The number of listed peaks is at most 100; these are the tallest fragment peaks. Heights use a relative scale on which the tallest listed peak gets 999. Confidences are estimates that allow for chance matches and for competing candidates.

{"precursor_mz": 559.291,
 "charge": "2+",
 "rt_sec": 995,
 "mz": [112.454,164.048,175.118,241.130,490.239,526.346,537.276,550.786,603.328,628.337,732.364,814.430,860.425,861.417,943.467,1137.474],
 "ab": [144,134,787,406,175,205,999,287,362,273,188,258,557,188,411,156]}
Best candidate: TRQEIWER
ID confidence: 99%
Modifications: none
Molecular formula: C48H76N16O15
Share of listed intensity explained: 67%
Species: Eubacterium maltosivorans
Neutral mass: 1116.567 Da
Order taken from the database: T1-R2
Annotation:
175.12,y1+
860.43,y6+
943.47,b7+
241.13,b2-NH3+
603.33,y4+
550.79,prec-NH3++
628.34,b5+
814.43,b6+
732.36,y5+
490.24,y3+

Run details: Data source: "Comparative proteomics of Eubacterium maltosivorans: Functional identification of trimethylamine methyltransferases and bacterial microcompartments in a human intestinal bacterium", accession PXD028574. This one is from Eubacterium maltosivorans. Conditions of this sample: material: cells; medium: basal medium with 2.5 g/L peptone and 2.5 g/L yeast extract; treatment: carnitine; dose: 20 mM; time: late exponential phase. Proteins were cut into peptides with trypsin. Instrument = Orbitrap Exploris 480; fragmentation = HCD.